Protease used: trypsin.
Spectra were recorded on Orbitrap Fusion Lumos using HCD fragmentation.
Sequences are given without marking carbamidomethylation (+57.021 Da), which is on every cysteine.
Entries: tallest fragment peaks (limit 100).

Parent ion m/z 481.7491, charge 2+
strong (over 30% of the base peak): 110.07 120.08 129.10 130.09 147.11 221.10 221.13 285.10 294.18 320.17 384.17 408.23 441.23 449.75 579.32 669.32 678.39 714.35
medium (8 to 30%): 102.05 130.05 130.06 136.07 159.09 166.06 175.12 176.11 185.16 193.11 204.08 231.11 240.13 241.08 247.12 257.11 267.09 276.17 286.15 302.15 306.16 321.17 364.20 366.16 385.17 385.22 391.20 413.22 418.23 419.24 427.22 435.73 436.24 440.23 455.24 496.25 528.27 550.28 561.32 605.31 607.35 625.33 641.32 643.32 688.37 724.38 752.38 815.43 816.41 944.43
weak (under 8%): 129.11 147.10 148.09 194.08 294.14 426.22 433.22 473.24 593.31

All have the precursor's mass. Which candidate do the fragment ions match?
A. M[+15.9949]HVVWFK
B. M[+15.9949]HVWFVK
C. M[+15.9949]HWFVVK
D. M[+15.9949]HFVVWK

Option: A; peptide: M[+15.9949]HVVWFK.

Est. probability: 99%
Fragment annotation: 110.07: imm(H) | 120.08: imm(F) | 129.10: y1-H2O | 130.09: y1-NH3 | 147.11: y1 | 159.09: imm(W) | 221.10: b2-CH4SO | 257.11: a2 | 267.09: b2-H2O | 276.17: y2-H2O | 285.10: b2 | 286.15: internal VW | 294.18: y2 | 320.17: b3-CH4SO | 366.16: b3-H2O | 384.17: b3 | 385.22: internal VVW | 408.23: y6++ | 419.24: b4-CH4SO | 433.22: internal VWF | 449.75: precursor-CH4SO++ | 473.24: precursor-NH3++ | 579.32: y4 | 641.32: a5 | 669.32: b5 | 678.39: y5 | 752.38: b6-CH4SO